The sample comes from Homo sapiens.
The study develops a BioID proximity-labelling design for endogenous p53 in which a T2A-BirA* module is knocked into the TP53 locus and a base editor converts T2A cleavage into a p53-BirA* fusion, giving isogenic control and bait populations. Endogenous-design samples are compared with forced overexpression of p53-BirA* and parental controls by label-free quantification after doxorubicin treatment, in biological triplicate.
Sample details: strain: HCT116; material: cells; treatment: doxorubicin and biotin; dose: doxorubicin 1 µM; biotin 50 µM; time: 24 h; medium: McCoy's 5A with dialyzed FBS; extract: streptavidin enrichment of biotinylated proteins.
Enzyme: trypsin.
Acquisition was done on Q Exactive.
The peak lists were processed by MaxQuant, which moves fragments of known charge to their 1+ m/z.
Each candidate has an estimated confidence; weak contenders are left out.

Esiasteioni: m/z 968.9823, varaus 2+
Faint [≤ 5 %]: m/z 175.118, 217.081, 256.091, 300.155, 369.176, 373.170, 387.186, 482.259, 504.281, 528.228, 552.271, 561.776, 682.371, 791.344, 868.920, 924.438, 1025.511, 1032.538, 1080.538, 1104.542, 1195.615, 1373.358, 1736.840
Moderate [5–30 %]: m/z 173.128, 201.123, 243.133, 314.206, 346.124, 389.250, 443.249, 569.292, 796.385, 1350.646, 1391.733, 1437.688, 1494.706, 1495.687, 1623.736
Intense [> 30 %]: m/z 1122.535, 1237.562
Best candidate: SLLEGSIDPTQYEDTLR (99%)
Modified residues: none
Formula: C83H133N21O32
Calculated mass: 1935.9426 Da
Mass error: +3.9 ppm
Protein match: Paired amphipathic helix protein Sin3b (SIN3B, O75182)
Position in protein: 857-873
Organism: Homo sapiens
Precursor neutral mass: 1935.950 Da
Interpreted peaks:
y1 175.118
y3 389.250
y4 504.281
y6 796.385
y7 924.438
y9 1122.535
y9^2+ 561.776
y10 1237.562
y11 1350.646
y12 1437.688
y13 1494.706
y14 1623.736
y15 1736.840
y15^2+ 868.920
b2 201.123
b3 314.206
b4 443.249
y9-H2O 1104.542
b5-H2O 482.259
b6-H2O 569.292
b7-H2O 682.371
a2 173.128
internal DT 217.081
internal LE 243.133
internal LEG 300.155
internal EDT 346.124
internal GSID 373.170
internal LEGS 387.186